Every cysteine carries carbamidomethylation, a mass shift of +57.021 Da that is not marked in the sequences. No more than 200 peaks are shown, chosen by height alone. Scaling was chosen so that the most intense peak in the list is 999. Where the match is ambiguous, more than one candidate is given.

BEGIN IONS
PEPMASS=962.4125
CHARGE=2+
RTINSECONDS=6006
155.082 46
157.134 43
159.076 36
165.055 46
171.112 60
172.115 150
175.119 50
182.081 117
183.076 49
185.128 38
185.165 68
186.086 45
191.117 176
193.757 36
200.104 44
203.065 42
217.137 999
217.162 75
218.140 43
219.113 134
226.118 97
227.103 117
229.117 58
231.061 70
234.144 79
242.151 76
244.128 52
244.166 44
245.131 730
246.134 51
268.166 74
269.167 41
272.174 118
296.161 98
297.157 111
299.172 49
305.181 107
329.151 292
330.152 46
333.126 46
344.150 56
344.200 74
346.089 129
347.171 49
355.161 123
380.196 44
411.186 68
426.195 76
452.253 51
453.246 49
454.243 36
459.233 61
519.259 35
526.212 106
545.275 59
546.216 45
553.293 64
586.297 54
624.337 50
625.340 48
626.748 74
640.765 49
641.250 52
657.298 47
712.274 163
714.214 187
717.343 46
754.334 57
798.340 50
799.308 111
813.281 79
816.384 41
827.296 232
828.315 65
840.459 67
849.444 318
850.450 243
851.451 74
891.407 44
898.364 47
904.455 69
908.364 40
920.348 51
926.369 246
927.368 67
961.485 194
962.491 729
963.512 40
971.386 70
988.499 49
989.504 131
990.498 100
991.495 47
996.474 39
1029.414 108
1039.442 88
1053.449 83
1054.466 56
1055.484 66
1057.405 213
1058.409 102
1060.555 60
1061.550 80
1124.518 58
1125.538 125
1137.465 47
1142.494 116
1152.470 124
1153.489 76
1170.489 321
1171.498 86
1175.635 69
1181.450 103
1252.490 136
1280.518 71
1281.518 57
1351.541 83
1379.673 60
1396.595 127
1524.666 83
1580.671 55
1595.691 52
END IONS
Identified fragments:
* 182.081 = y1
* 329.151 = y2
* 657.298 = y5
* 754.334 = y6
* 245.131 = b2
* 344.200 = b3
* 459.233 = b4
* 920.348 = b8
* 1057.405 = b9
* 1170.489 = b10
* 1396.595 = b12
* 1524.666 = b13
* 1595.691 = b14
* 798.340 = b14^2+
* 1152.470 = b10-H2O
* 217.137 = a2
* 1029.414 = a9
* 1142.494 = a10
* 347.171 = int QAF
* 355.161 = int PEQ
* 426.195 = int PEQA
* 526.212 = int CDHL
* 218.140 = a2 isotope
* 246.134 = b2 isotope
* 330.152 = y2 isotope
* 1058.409 = b9 isotope
* 1171.498 = b10 isotope
Interpretation: MLVDGECDHLPEQAFY
Reliability: 99%
Molecular formula: C84H122N20O28S2
Monoisotopic mass: 1922.8179 Da
Precursor error: -3.9 ppm
Bond coverage: 11 of 15
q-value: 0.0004
Order taken from the database: M1-L2, G5-D8

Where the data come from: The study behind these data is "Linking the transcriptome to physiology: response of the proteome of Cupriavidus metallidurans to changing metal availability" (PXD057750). The sample originates from Cupriavidus metallidurans CH34. Conditions of this sample: medium: Tris-buffered mineral salt medium with sodium gluconate. Proteins were digested with trypsin. Spectra were recorded on Orbitrap Exploris 480 using HCD fragmentation.